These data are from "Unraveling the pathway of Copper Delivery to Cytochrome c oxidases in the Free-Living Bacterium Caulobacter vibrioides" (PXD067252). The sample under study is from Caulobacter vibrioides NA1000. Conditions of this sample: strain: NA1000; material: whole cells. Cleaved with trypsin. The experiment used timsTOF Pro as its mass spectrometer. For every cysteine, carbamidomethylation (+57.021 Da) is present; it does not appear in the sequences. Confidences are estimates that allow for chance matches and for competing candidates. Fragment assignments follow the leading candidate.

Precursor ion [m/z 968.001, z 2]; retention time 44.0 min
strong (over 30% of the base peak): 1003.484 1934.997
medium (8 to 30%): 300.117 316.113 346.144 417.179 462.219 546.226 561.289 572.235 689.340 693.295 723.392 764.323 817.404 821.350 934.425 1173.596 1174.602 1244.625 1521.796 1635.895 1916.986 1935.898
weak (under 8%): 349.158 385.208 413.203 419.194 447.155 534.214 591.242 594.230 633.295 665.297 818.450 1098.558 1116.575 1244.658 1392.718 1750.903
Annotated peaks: 300.117 is b(3)+, 385.208 is a(4)+, 413.203 is b(4)+, 723.392 is y(7)+, 818.450 is y(15)++, 1098.558 is y(10)+, 1635.895 is y(15)+, 1750.903 is y(16)+, 1934.997 is p+
Candidate peptides:
  SPDLPVDIFLDHGVTGPR	fairly confident
PTMs: none | Bonds covered: 5 of 17 | Measured neutral mass: 1933.987 Da | Order not shown by the fragments: S1-P2, P5-I8, F9-D11, H12-R18
Likely co-fragmented peptide: MVDAEFAGIWQQVEADK [z=2] - 346.144 is b(3)+, 417.179 is b(4)+, 462.219 is y(4)+, 546.226 is b(5)+, 561.289 is y(5)+, 693.295 is b(6)+, 764.323 is b(7)+, 817.404 is y(7)+, 821.350 is b(8)+, 1003.484 is y(8)+, 1116.575 is y(9)+, 1173.596 is y(10)+, 1244.625 is y(11)+